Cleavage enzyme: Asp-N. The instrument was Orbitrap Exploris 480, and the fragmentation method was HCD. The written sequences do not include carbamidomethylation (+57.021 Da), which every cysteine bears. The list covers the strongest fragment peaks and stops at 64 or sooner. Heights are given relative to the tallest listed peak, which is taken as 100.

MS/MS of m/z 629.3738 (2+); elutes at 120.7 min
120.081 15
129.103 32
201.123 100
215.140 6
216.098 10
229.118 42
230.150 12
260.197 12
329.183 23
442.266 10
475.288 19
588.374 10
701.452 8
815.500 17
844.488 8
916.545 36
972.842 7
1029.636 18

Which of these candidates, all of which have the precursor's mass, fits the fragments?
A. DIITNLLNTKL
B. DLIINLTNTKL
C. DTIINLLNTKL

Option A. Matching the b and y ions to the spectrum gives 8 for A, 5 for B and 5 for C.

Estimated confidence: 99%
Peaks accounted for: y2 = 260.20 | y4 = 475.29 | y5 = 588.37 | y6 = 701.45 | y7 = 815.50 | y8 = 916.55 | y9 = 1029.64 | b2 = 229.12 | a2 = 201.12 | int IT = 215.14 | int TN = 216.10 | int TK = 230.15 | int ITN = 329.18 | int IITN = 442.27